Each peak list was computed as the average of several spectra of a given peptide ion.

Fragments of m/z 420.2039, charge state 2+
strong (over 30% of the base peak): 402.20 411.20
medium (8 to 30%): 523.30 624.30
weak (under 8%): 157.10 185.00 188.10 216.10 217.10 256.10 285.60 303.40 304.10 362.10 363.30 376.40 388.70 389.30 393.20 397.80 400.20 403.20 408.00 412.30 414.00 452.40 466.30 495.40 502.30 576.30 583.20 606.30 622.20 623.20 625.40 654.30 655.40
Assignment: NTTGYAGR (almost certain)
Molecular formula: C34H54N12O13
Theoretical neutral mass: 838.3933 Da
Cleavages seen: 3 of 7
Protein match: Aspartokinase (hom3, O60163)
Protein positions: 443-450
Order not shown by the fragments: N1-T2, G4-Y5, A6-R8
Fragment ions:
216.10  b2
303.40  y3
411.20  parent-H2O++
523.30  y5
624.30  y6
625.40  y6 M+1

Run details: Derived from Schizosaccharomyces pombe. The peptide ions were fragmented by CID. MS2 resolution: low (0.5 m/z tolerance).